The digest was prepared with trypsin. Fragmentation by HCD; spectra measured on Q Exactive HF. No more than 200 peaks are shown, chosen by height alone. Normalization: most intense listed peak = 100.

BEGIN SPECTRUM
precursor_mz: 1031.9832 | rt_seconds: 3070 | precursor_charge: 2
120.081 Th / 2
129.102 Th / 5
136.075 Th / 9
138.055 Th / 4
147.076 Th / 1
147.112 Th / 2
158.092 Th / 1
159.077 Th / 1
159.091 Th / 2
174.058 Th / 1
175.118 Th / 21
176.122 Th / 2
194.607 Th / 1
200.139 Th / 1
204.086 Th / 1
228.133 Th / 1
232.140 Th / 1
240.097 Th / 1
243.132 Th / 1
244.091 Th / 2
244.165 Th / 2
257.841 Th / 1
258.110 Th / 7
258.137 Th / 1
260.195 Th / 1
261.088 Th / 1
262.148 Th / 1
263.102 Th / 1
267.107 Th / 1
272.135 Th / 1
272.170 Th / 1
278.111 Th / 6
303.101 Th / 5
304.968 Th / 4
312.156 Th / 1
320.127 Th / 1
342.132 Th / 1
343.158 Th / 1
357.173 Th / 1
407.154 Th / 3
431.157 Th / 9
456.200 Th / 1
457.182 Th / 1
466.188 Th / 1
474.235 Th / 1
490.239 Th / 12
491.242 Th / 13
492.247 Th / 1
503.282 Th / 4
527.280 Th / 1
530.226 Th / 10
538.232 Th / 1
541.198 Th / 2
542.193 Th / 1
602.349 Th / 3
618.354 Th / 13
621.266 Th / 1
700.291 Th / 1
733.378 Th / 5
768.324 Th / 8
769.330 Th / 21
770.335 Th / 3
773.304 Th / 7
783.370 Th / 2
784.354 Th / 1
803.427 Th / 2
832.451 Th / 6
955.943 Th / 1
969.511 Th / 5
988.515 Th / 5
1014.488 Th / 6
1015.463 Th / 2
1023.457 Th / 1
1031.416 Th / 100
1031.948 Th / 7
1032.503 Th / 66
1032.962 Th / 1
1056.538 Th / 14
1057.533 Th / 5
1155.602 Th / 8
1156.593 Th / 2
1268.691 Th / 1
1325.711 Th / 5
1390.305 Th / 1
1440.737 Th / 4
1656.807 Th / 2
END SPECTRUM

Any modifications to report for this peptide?
The answer is no.

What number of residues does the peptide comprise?
19 residues.

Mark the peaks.
y1 (175.118), y2 (262.148), y6 (618.354), y7 (733.378), y8 (832.451), y9 (969.511), y10 (1056.538), y11 (1155.602), y12 (1268.691), y13 (1325.711), y14 (1440.737), y16 (1656.807), b2 (278.111), b3 (407.154), y1-NH3 (158.092), b2-NH3 (261.088), p-NH3^2+ (1023.457), immonium Y (136.075), y1 isotope (176.122), y10 isotope (1057.533)

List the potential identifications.
YNESEDGLVSHVDGSVISR
Conf.: secure, 99%

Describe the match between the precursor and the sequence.
Expected m/z 1031.9874; deviation -4.1 ppm.

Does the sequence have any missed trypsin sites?
It has none.